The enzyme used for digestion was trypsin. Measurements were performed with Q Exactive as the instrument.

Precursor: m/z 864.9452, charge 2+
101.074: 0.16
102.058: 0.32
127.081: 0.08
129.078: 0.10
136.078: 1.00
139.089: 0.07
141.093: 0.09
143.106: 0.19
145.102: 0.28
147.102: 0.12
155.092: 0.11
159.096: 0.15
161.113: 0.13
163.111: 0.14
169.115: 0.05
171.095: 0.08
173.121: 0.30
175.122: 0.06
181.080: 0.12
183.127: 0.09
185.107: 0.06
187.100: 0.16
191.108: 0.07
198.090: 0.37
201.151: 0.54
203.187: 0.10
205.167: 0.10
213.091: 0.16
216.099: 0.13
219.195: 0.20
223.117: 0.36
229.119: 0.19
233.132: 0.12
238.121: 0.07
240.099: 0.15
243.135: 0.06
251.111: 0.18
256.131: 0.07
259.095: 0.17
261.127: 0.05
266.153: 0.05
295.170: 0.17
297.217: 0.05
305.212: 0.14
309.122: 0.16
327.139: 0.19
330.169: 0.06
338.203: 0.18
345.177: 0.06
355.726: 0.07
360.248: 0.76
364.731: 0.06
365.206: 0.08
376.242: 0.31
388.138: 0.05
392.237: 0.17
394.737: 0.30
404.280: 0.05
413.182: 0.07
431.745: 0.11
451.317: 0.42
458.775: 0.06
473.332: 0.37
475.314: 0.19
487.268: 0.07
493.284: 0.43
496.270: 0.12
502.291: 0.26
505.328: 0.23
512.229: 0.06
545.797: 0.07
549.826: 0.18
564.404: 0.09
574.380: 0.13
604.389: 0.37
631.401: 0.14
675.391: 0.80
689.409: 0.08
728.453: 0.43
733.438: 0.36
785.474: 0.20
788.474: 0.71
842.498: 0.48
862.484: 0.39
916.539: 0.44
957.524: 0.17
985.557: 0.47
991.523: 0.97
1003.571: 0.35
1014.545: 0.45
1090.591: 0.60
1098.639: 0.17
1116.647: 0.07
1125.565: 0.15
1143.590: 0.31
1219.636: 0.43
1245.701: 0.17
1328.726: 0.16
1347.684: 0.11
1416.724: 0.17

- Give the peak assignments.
  505.328: b2 +(+304.21)-SL
604.389: b3 +V
733.438: b4 +E
862.484: b5 +E
991.523: b6 +E
1090.591: b7 +V
1219.636: b8 +E
1347.684: b9 +Q
1416.724: b10-H2O
388.138: int. EEE
136.078: Y immonium
305.212: tag ion

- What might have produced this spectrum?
  (+304.21)-SLVEEEVEQSYL, 0.99

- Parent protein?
  Alpha-mannosidase (Lalb_Chr24g0403181, A0A6A4N9A2, Lupinus albus), residues 628 to 639.